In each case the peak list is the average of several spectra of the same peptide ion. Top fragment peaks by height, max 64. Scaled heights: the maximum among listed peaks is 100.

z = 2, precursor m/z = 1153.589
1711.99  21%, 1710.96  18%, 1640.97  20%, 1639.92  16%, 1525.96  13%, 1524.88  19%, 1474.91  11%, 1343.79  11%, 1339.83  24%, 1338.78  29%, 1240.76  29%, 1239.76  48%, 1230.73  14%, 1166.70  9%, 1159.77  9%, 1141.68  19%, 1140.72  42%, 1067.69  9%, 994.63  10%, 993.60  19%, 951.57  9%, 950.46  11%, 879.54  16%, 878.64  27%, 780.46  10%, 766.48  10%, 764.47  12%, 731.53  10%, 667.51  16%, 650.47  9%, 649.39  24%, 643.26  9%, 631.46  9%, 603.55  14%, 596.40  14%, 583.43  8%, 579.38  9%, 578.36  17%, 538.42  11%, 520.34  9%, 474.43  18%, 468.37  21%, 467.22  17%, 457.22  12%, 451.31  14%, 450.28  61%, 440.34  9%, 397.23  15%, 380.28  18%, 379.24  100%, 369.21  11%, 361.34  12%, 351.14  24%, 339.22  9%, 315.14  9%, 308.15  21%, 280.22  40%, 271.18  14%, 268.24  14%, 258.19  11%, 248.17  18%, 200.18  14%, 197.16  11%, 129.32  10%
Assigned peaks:
248.17 y2
361.34 y3
474.43 y4
603.55 y5
731.53 y6
878.64 y7
993.60 y8
1140.72 y9
1239.76 y10
1338.78 y11
1524.88 y12
1639.92 y13
1710.96 y14
397.23 b4
468.37 b5
596.40 b6
667.51 b7
1067.69 b10
1166.70 b11
308.15 b3-H2O
379.24 b4-H2O
450.28 b5-H2O
578.36 b6-H2O
649.39 b7-H2O
764.47 b8-H2O
950.46 b9-H2O
369.21 a4
440.34 a5
380.28 b4-H2O+i
451.31 b5-H2O+i
879.54 y7+i
994.63 y8+i
1141.68 y9+i
1240.76 y10+i
1339.83 y11+i
1525.96 y12+i
1711.99 y14+i
Best candidate: EPVAAQADWVVFDFQELITK
Chance of being right: 0.99
Mods: none | Chemical formula: C108H160N24O32 | Calculated monoisotopic mass: 2305.1630 Da | Explained intensity: 70% | Stretches of unproven order: E1-A4, T19-K20

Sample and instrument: The origin of the sample is Zea mays. Peptide fragmentation: HCD. Fragment m/z values are accurate only to about 0.5.